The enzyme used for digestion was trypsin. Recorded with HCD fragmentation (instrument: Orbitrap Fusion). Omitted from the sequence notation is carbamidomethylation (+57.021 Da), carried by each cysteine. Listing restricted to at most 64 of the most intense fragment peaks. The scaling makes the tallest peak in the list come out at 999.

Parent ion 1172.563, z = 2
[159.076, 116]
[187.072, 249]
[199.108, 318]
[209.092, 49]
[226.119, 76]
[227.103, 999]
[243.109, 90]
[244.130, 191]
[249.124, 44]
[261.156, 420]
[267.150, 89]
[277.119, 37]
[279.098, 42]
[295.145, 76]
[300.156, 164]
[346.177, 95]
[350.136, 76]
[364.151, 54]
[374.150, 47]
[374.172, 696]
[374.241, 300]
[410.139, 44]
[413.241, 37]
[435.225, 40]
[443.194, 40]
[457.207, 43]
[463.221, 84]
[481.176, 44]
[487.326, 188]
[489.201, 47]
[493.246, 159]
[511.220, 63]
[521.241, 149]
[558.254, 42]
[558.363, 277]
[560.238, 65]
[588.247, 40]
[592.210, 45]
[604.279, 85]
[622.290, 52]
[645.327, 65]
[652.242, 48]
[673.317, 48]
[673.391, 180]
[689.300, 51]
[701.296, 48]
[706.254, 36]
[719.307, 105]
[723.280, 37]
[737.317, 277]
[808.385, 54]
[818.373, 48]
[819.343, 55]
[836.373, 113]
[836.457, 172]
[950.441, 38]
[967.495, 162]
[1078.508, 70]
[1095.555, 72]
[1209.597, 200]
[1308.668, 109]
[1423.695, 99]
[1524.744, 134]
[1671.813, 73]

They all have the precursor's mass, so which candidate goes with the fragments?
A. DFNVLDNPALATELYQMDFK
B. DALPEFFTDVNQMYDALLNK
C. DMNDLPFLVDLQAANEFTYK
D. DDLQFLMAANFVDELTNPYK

DALPEFFTDVNQMYDALLNK, listed as B. For the b and y ions, the match counts are 1 for A, 16 for B, 0 for C and 0 for D.

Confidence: very high
Assigned peaks: {"y2": 261.16, "y3": 374.24, "y4": 487.33, "y5": 558.36, "y6": 673.39, "y7": 836.46, "y8": 967.50, "y9": 1095.56, "y10": 1209.60, "y11": 1308.67, "y12": 1423.70, "y13": 1524.74, "y14": 1671.81, "b2": 187.07, "b3": 300.16, "b6": 673.32, "y2-NH3": 244.13, "a2": 159.08, "a6": 645.33, "YDA internal": 350.14, "FTD internal": 364.15, "NQM internal": 374.15, "PEF internal": 374.17, "MYD internal": 410.14, "DALL internal": 413.24, "DVNQ internal": 457.21, "FTDV internal": 463.22, "MYDA internal": 481.18, "FFTD internal": 511.22, "PEFF internal": 521.24, "PEFFT internal": 622.29, "PEFFTD internal": 737.32}